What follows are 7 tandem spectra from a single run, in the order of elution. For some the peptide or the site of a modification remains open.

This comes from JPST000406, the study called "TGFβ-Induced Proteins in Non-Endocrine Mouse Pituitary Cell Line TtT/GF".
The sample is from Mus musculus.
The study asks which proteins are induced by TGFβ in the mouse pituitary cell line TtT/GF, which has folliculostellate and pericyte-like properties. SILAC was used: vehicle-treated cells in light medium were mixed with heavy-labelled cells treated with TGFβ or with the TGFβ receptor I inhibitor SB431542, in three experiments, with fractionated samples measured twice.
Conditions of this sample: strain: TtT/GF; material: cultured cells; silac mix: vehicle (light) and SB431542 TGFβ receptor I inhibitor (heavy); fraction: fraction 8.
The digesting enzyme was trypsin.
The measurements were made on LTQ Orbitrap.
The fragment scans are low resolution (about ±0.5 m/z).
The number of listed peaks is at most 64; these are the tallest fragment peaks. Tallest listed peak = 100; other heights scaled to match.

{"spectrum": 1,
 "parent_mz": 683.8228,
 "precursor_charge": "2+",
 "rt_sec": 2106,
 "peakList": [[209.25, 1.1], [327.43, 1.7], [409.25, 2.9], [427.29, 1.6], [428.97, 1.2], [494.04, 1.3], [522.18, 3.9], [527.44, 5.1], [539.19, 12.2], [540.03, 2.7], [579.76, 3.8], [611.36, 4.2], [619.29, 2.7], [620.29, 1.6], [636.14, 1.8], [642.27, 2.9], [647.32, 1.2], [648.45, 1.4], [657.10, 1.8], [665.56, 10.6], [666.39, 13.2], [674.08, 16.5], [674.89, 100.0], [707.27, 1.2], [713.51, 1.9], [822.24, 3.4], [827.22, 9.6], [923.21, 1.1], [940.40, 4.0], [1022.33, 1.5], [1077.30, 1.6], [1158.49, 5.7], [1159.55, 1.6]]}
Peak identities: {"y_5": 527.44, "y_6": 642.27, "y_8": 827.22, "y_9": 940.40, "y_10++": 539.19, "y_11++": 619.29, "b_4-H2O": 522.18, "b_7-H2O": 822.24, "prec-H2O++": 674.89}
Leading candidate: EC(cam)HLNADTVSSK(+6)
Est. probability: 0.99
Molecular formula: C48[13C]6H89N17O22S | Calculated monoisotopic mass: 1365.6290 Da | Order taken from the database: N5-A6, T8-K12

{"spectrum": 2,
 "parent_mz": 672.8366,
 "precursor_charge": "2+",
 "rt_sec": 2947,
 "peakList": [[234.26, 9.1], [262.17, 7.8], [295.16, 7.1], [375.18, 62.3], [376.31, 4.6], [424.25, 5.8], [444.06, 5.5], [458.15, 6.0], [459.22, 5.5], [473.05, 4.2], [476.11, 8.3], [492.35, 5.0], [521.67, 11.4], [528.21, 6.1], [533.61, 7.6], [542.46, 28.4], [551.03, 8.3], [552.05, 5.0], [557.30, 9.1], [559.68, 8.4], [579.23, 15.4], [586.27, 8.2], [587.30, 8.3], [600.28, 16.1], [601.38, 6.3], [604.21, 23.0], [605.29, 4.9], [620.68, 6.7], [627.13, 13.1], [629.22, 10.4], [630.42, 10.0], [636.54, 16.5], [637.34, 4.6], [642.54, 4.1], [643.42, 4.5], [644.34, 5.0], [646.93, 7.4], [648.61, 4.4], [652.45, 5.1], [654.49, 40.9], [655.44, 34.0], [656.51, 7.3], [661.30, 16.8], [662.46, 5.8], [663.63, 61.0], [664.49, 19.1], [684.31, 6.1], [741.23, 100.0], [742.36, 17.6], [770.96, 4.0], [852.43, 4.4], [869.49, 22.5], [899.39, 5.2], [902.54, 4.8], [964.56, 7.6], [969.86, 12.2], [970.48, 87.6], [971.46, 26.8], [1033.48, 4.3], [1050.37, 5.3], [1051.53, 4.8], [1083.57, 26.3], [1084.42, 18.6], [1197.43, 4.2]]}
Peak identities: {"y_2": 295.16, "y_3": 424.25, "y_4": 587.30, "y_5": 684.31, "y_6": 741.23, "y_7": 869.49, "y_8": 970.48, "y_9": 1083.57, "y_9++": 542.46, "b_2": 262.17, "b_3": 375.18, "b_4": 476.11, "b_5": 604.21, "b_6": 661.30, "b_9": 1050.37, "y_7-NH3": 852.43, "b_4-H2O": 458.15, "b_5-H2O": 586.27, "b_6-H2O": 643.42, "b_6-NH3": 644.34, "b_9-NH3": 1033.48, "prec-H2O++": 663.63, "b_3 iso1": 376.31, "b_5 iso1": 605.29, "b_6 iso1": 662.46, "y_6 iso1": 742.36, "y_8 iso1": 971.46, "y_9 iso1": 1084.42}
Leading candidate: NFITQGPYENR(+6)
Est. probability: 0.99
Molecular formula: C53[13C]6H87N17O19 | Calculated monoisotopic mass: 1343.6565 Da | Order taken from the database: N1-F2, N10-R11

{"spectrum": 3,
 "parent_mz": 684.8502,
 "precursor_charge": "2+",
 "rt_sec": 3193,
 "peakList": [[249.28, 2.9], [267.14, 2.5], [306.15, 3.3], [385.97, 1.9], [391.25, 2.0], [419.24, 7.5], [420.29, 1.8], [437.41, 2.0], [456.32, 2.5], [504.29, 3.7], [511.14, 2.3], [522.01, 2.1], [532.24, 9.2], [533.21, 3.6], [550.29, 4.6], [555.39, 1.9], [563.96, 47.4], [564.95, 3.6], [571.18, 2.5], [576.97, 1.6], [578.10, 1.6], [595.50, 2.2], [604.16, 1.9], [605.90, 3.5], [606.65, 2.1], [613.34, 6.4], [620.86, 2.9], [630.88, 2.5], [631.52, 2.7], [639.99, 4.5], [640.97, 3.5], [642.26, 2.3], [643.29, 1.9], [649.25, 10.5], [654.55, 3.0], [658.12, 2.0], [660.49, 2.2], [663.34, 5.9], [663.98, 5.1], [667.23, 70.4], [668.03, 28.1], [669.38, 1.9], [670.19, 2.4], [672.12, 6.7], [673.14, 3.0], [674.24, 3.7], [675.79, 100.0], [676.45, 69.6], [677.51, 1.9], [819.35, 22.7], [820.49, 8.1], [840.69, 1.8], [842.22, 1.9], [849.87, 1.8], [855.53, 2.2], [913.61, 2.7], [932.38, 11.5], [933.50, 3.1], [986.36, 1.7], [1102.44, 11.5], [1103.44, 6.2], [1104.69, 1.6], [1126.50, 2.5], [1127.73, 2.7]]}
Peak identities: {"y_6": 672.12, "y_7": 819.35, "y_8": 932.38, "y_10": 1102.44, "b_2": 267.14, "b_5": 550.29, "b_3-H2O": 306.15, "b_4-H2O": 419.24, "b_5-H2O": 532.24, "prec-H2O++": 675.79, "b_4-H2O iso1": 420.29, "b_5-H2O iso1": 533.21, "y_6 iso1": 673.14, "y_7 iso1": 820.49, "y_8 iso1": 933.50, "y_10 iso1": 1103.44}
Leading candidate: EHGLIFMETSAK(+6)
Est. probability: 0.55
Alternative assignments: something else (confidence 0.45)

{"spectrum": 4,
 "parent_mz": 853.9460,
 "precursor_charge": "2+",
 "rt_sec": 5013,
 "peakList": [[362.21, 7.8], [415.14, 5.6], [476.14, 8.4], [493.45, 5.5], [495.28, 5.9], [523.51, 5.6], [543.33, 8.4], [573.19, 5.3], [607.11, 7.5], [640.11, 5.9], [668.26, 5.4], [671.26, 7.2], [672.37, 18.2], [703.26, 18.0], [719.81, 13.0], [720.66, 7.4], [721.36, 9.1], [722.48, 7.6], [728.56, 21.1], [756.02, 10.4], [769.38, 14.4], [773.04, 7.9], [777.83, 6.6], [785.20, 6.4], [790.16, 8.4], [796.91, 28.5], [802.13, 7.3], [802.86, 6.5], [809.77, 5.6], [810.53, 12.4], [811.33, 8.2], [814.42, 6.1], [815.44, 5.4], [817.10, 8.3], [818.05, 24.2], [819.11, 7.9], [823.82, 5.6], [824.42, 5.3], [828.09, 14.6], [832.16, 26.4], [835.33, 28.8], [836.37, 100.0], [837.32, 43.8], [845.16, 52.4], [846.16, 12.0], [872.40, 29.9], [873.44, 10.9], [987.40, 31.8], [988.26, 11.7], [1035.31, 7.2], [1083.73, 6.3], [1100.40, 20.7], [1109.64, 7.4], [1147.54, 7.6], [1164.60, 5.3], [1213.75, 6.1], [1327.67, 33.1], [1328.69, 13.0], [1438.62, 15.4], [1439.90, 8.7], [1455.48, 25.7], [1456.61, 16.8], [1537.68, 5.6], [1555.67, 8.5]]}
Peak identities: {"y_3": 415.14, "y_4": 543.33, "y_5": 672.37, "y_6": 785.20, "y_7": 872.40, "y_8": 987.40, "y_9": 1100.40, "y_10": 1213.75, "y_11": 1327.67, "y_13++": 796.91, "b_5": 607.11, "b_7": 835.33, "b_9": 1035.31, "b_10": 1164.60, "b_3-H2O": 362.21, "b_4-H2O": 476.14, "b_6-NH3": 703.26, "b_10-NH3": 1147.54, "b_13-NH3": 1537.68, "y_12++ or b_12++": 728.56, "b_12-NH3 or y_12-NH3": 1438.62, "b_12 or y_12": 1455.48, "prec-H2O++": 845.16, "y_7 iso1": 873.44, "y_8 iso1": 988.26, "y_11 iso1": 1328.69}
Leading candidate: NHQNLLDSLEQYVK(+6)
Est. probability: 0.99
Molecular formula: C68[13C]6H117N21O25 | Calculated monoisotopic mass: 1705.8731 Da | Order taken from the database: H2-Q3, Y12-K14

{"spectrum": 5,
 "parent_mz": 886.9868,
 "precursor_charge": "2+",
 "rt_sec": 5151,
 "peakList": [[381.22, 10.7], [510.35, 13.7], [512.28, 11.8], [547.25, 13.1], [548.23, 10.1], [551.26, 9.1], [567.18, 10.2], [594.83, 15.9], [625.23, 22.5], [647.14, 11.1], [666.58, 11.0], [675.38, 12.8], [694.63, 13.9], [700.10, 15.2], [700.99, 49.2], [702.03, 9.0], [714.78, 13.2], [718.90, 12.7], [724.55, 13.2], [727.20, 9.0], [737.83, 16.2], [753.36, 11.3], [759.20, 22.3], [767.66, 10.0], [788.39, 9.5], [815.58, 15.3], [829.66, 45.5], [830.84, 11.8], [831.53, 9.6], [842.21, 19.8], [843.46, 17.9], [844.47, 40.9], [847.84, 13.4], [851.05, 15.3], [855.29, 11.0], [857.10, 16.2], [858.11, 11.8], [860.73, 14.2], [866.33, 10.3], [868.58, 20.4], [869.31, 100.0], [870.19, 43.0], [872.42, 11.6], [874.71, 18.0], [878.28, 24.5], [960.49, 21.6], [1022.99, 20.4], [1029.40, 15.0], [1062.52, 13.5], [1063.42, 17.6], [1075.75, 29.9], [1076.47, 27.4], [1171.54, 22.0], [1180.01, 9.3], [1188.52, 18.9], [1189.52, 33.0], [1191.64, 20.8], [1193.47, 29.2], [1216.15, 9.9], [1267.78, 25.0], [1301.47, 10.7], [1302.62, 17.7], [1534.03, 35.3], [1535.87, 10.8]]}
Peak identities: {"y_9": 960.49, "y_10": 1075.75, "y_11": 1188.52, "y_11++": 594.83, "y_13++": 700.99, "b_9": 1063.42, "b_10": 1191.64, "b_14": 1534.03, "b_5-H2O": 567.18, "prec-H2O++": 878.28}
Leading candidate: AWDVLLDHIQSAALSK(+6)
Est. probability: 0.99
Molecular formula: C74[13C]6H127N21O24 | Calculated monoisotopic mass: 1771.9564 Da | Order taken from the database: A1-D3, V4-L5, H8-I9, S11-L14, S15-K16

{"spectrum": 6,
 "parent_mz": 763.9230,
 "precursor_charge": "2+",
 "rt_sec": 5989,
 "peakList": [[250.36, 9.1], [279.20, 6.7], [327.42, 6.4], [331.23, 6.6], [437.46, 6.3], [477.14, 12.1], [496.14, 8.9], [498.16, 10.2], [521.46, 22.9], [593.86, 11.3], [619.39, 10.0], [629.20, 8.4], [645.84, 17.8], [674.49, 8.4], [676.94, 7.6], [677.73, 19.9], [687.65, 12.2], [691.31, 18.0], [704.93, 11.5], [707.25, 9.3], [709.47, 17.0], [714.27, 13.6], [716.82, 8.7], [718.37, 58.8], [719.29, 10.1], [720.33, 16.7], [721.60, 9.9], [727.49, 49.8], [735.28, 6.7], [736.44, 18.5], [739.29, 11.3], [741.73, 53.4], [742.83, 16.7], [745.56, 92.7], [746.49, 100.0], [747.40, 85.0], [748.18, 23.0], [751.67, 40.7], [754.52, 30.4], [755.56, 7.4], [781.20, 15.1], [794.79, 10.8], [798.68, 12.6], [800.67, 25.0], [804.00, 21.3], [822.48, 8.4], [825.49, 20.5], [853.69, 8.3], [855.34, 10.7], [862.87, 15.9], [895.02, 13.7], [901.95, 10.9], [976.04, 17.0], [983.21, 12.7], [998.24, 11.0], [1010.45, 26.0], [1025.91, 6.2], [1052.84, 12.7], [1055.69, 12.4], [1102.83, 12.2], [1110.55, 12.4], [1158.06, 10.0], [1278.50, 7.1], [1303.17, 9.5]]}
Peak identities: no assignments
Leading candidate: unidentified

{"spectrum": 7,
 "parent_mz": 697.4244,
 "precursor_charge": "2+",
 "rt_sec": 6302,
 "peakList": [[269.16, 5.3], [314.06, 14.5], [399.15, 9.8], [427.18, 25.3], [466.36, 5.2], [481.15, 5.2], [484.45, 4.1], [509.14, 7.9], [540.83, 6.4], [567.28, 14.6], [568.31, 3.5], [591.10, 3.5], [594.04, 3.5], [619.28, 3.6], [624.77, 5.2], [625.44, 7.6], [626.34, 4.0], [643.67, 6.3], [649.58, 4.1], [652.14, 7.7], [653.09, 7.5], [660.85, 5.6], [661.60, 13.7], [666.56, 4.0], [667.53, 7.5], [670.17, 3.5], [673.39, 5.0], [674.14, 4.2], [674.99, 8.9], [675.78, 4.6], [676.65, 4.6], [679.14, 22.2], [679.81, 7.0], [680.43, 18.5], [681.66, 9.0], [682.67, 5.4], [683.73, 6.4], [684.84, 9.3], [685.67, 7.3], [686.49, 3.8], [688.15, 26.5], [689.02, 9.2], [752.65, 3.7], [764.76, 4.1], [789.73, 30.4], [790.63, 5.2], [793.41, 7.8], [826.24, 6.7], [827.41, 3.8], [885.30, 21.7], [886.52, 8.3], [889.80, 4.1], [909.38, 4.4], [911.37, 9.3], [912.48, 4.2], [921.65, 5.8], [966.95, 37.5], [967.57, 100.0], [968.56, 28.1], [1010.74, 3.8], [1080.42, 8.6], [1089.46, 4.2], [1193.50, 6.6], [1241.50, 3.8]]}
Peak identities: {"y_8": 967.57, "y_9": 1080.42, "y_9++": 540.83, "y_10": 1193.50, "b_3": 314.06, "b_4": 427.18, "b_11": 1241.50, "a_4": 399.15, "prec-H2O++": 688.15, "y_8 iso1": 968.56}
Leading candidate: SLLIPYLDNLVK(+6)
Est. probability: 0.30
Alternative assignments: something else (confidence 0.70)